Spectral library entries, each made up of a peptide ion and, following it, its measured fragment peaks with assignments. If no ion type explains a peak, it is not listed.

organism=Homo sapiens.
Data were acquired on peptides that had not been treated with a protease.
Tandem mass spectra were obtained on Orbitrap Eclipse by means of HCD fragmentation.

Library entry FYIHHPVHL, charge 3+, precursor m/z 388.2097
110.071:70.61 "H immonium"
120.081:100.00 "F immonium"
132.102:5.00 "y1"
136.076:80.42 "Y immonium"
251.150:10.72 "y2-18"
269.161:24.49 "y2"
283.144:8.46 "a2"
334.188:9.94 "int HPV"
370.204:10.58 "y6^2"
414.214:7.81 "int YIH"
465.283:12.37 "y4"
471.248:5.40 "int HHPV"
602.343:4.37 "y5"
Certainty: 0.99

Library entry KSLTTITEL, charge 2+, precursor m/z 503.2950
132.102:74.12 "y1"
185.092:8.98 "int TT-18"
187.144:39.16 "int LT-28"
197.129:40.36 "int LT-18"
201.124:4.71 "int SL"
203.103:26.98 "int TT"
213.087:11.57 "int TE-18"
215.139:16.43 "int LT"
231.098:51.22 "int TE"
243.134:100.00 "y2-18"
261.145:7.20 "y2"
311.208:5.21 "b3-18"
329.219:9.05 "b3"
344.182:9.73 "y3-18"
362.193:10.25 "y3"
364.221:11.16 "b7-18^2"
412.256:15.05 "b4-18"
430.267:11.34 "b4"
513.304:22.81 "b5-18"
531.315:44.07 "b5"
616.404:11.00 "a6"
626.388:20.84 "b6-18"
644.399:39.62 "b6"
727.436:39.21 "b7-18"
745.445:22.52 "b7"
856.477:14.97 "b8-18"
874.488:29.03 "b8"
Certainty: 0.99